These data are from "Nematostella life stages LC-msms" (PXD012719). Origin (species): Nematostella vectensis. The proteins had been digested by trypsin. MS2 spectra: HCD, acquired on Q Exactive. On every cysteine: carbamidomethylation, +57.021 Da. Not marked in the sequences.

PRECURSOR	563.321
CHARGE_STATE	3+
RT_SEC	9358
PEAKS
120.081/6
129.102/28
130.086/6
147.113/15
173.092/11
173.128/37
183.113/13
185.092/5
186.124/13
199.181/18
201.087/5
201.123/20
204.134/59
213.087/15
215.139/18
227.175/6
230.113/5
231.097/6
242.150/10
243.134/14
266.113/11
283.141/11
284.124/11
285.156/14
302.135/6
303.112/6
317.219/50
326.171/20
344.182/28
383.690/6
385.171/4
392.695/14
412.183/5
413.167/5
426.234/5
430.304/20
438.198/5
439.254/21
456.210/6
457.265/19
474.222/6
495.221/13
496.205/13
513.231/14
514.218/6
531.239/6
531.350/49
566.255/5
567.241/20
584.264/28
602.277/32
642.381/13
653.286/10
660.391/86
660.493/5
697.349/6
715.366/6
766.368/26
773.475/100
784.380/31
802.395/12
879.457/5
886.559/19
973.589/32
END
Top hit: QTAETALSLLETLLGK - 99%
Modifications: none
Formula: C74H130N18O26
Explained intensity: 81%
Bonds covered: 12 of 15
From protein: Arginase (NEMVEDRAFT_v1g241846, A7RZV8)
Position in protein: 309-324
Species: Nematostella vectensis
Measured neutral mass: 1686.941 Da
Order taken from the database: Q1-T2, A3-T5
Fragment annotation: y1 at 147.11, y2 at 204.13, y3 at 317.22, y4 at 430.30, y5 at 531.35, y6 at 660.39, y7 at 773.48, y8 at 886.56, y9 at 973.59, b2 at 230.11, b5 at 531.24, b6 at 602.28, b7 at 715.37, b8 at 802.40, y1-H2O at 129.10, y1-NH3 at 130.09, y2-H2O at 186.12, y6-H2O at 642.38, b2-NH3 at 213.09, b3-H2O at 283.14, b3-NH3 at 284.12, b4-H2O at 412.18, b4-NH3 at 413.17, b5-H2O at 513.23, b5-NH3 at 514.22, b6-H2O at 584.26, b7-H2O at 697.35, b8-H2O at 784.38, internal TA at 173.09, internal LS-CO at 173.13, internal LS-H2O at 183.11, internal LL-CO at 199.18, internal AE at 201.09, internal LS at 201.12, internal TL at 215.14, internal LL at 227.18, internal ET at 231.10, internal LE at 243.13, internal TAE at 302.14, internal LET-H2O at 326.17, internal LET at 344.18, internal LLET at 457.27